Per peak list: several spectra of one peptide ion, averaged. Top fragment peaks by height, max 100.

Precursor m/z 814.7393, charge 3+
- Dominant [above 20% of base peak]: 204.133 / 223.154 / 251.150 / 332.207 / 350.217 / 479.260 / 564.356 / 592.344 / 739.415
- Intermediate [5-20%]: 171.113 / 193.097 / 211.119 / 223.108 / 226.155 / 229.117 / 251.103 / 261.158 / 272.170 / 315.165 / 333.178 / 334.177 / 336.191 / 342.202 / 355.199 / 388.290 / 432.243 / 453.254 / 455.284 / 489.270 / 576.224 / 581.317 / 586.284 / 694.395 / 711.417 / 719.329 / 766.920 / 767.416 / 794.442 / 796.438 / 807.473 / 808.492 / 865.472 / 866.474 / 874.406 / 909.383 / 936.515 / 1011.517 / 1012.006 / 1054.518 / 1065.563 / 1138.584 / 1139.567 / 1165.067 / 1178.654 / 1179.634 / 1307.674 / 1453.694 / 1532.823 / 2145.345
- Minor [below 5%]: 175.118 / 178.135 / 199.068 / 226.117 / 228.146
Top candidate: LGYSGN(deam)TTDPKEIEAAYNELKK
Probability: 99%
Modified residues: deamidation on N6; Theoretical neutral mass: 2441.1962 Da; Protein match: Spermidine/putrescine-binding periplasmic protein (potD, P0AFK9); Residues: 180-201; Organism: Escherichia coli; Order not shown by the fragments: G5-D9, P10-K11, Y17-E19, L20-K22
Labelled peaks:
388.290  y3
794.442  y6
865.472  y7
936.515  y8
1065.563  y9
1178.654  y10
1307.674  y11
1532.823  y13
766.920  y13++
1011.517  y18++
1165.067  y21++
171.113  b2
334.177  b3
581.317  y10-NH3++
576.224  b6-NH3
1139.567  b21-H2O++
767.416  y13++ isotope
1012.006  y18++ isotope

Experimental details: The sample derives from Escherichia coli. The spectra were recorded with HCD fragmentation.